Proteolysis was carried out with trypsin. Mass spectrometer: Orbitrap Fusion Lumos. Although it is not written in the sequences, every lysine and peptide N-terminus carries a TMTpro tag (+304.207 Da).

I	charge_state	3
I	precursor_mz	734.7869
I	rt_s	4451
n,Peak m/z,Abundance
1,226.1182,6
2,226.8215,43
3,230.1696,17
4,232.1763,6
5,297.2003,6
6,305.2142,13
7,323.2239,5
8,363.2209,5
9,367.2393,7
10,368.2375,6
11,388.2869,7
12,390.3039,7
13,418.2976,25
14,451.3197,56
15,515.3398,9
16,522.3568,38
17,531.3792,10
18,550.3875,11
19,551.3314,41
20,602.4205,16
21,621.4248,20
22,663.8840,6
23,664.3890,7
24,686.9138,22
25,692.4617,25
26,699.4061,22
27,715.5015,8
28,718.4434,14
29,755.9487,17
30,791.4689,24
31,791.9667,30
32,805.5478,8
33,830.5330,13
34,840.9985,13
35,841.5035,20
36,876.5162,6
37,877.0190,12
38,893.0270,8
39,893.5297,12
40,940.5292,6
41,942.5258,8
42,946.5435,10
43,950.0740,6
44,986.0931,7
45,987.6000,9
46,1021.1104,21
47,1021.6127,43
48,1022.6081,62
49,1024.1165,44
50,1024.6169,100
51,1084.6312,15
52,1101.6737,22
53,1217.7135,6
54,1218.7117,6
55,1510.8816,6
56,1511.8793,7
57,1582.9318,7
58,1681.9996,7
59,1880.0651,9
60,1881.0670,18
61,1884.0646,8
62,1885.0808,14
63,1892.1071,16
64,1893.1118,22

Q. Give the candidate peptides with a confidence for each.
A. LLAIDRDPQAIAVAK
Certainty: 0.99

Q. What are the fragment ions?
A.
  451.3197 y1
  522.3568 y2
  621.4248 y3
  692.4617 y4
  805.5478 y5
  686.9138 y10++
  893.0270 y14++
  418.2976 b1
  531.3792 b2
  602.4205 b3
  715.5015 b4
  830.5330 b5
  1101.6737 b7
  551.3314 b7++
  663.8840 b9++
  699.4061 b10++
  1510.8816 b11
  755.9487 b11++
  791.4689 b12++
  840.9985 b13++
  876.5162 b14++
  987.6000 y7-NH3
  1582.9318 y12-H2O
  791.9667 y12-H2O++
  1084.6312 b7-NH3
  390.3039 a1
  226.1182 internal PQ
  305.2142 tag ion
  664.3890 b9++ isotope
  841.5035 b13++ isotope
  877.0190 b14++ isotope
  893.5297 y14++ isotope
  1511.8793 b11 isotope